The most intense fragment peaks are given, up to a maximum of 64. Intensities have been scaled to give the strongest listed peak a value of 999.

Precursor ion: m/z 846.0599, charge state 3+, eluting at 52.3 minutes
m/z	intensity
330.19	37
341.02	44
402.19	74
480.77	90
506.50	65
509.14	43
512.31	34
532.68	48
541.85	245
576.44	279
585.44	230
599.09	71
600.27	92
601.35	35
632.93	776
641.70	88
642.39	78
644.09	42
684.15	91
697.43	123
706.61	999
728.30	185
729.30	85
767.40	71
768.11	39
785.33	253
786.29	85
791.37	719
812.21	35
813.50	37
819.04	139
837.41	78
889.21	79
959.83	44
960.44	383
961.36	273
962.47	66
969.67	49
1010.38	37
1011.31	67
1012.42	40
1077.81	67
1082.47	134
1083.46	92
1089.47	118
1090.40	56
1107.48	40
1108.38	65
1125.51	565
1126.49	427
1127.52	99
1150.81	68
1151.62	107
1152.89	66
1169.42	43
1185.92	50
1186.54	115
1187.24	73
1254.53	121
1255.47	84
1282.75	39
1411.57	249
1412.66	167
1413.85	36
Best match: [TMT6plex]-GDPTGAGPEASLEPGADSVSM[Oxidation]QAF, probability 90%
Mods: a TMT 6/10/11-plex tag on the N-terminus and oxidation on M21 | Chemical formula: C104[13C]4H167N26[15N]O41S | Theoretical neutral mass: 2535.1638 Da | Error: -2.3 ppm | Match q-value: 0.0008 | Source protein: RNA-binding protein 10 (RBM10, P98175) | Organism: Homo sapiens | Specificity: one end was not made by the enzyme | Residues whose order the peaks leave open: G1-D2, P3-T4, G5-A6, G7-A10, P14-A16, D17-V19, M21-A23
Peak identities: b2 at 402.19 | y4 at 512.31 | b10++ at 541.85 | b11++ at 585.44 | y5 at 599.09 | b4 at 600.27 | b4 13C at 601.35 | b12-H2O++ at 632.93 | b12++ at 641.70 | b13-H2O++ at 697.43 | b13++ at 706.61 | b6 at 728.30 | b6 13C at 729.30 | y7 or b7 at 785.33 | b16++ at 819.04 | b19-H2O++ at 960.44 | b10 at 1082.47 | b10 13C at 1083.46 | y11-H2O at 1107.48 | y11-NH3 at 1108.38 | y11 at 1125.51 | y11 13C at 1126.49 | b11 at 1169.42 | b23++ at 1186.54 | y12 at 1254.53 | y12 13C at 1255.47 | b13 at 1411.57 | b13 13C at 1412.66

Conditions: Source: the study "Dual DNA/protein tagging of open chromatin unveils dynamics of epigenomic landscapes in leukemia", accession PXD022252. Organism(s): Homo sapiens. Experimental condition: material: nuclear lysate; extract: streptavidin enrichment of biotin-tagged chromatin proteins. Digestion of the proteins employed trypsin. Acquisition: CID on LTQ Orbitrap. Fragment masses are of low resolution, good to about 0.5 m/z.